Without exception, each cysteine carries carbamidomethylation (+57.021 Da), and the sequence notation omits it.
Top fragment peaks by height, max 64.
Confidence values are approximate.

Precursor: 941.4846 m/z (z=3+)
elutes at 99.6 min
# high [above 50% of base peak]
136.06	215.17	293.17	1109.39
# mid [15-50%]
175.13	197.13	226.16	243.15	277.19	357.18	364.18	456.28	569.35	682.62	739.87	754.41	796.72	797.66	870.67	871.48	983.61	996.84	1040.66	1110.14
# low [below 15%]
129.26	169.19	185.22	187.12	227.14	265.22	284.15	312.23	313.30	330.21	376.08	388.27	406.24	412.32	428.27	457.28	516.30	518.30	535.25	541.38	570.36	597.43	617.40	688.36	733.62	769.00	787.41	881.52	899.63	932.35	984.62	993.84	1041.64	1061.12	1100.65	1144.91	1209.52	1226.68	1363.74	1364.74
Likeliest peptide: EIYEAPGAMVLITAHTELEHVTLER - 0.99
Precursor error: -0.0 ppm | Matched intensity: 40% | Cleavages seen: 11 of 24 | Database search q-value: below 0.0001 | Protein match: Argininosuccinate synthase (argG, A0QYS6) | Observed mass: 2821.432 Da | Stretches of unproven order: E1-I2, P6-V10, L11-A14, T16-E19, T22-E24
Peak annotations: 136.06 is Imm-Y, 175.13 is y1, 215.17 is a2, 243.15 is b2, 388.27 is b3-H2O, 406.24 is b3, 518.30 is y4, 535.25 is b4, 617.40 is y5, 682.62 is y11++ or y18-H2O+++, 739.87 is y20+++, 754.41 is y6, 881.52 is y15++, 996.84 is y17++ or y8, 1109.39 is y20++, 1144.91 is y21++, 1209.52 is y22++ or y10-NH3, 1226.68 is y10, 1363.74 is y11, 1364.74 is y11 M+1

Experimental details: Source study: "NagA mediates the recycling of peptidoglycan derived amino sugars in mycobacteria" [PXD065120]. The analysed material came from Mycolicibacterium smegmatis. The sample: material: whole cells; medium: Middlebrook 7H9; time: mid-exponential phase (OD600 0.8); genotype: wild type. The enzyme used for digestion was trypsin. MS instrument: Orbitrap Fusion. The fragment scans are low resolution (about ±0.5 m/z).